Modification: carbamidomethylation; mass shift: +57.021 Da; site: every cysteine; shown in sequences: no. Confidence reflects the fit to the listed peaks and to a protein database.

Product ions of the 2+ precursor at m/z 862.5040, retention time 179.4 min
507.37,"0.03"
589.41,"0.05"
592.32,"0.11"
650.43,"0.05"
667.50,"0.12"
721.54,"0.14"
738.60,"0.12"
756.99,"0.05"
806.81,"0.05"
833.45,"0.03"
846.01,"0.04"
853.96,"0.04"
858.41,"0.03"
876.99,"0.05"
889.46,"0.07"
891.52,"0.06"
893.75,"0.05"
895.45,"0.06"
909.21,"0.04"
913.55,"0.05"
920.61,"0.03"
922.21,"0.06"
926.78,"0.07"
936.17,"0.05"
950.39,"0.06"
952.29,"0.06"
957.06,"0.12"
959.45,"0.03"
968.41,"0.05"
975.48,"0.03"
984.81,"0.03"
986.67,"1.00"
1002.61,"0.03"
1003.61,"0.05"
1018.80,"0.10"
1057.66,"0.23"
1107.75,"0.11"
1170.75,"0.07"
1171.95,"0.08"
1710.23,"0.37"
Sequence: NVINIIAPAILGMDAAK, probable, 90%
Calculated monoisotopic mass: 1722.9702 Da
Precursor error: +13.5 ppm
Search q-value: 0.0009
Protein: Enolase (eno, A0A975BAD1)
Location: 70-86
Taxon: Desulfonema limicola
Observed mass: 1722.993 Da
Residues the ladder does not order: N1-I5, P8-L11, G12-K17
Matched peaks:
* 592.32 = y6
* 650.43 = b6-NH3
* 667.50 = b6
* 721.54 = b7-NH3
* 738.60 = b7
* 986.67 = y10
* 1002.61 = b10-NH3
* 1057.66 = y11
* 1170.75 = y12

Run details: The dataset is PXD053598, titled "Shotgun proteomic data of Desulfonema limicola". The sample originates from Desulfonema limicola str. Jadebusen. Experimental condition: strain: Jadebusen; material: cells; extract: whole-cell urea/thiourea lysate, tryptic in-solution digest (shotgun). The proteins had been digested by trypsin. Measurements were performed with Bruker Daltonics amaZon series as the instrument. Expect fragment mass errors of up to 0.5 m/z.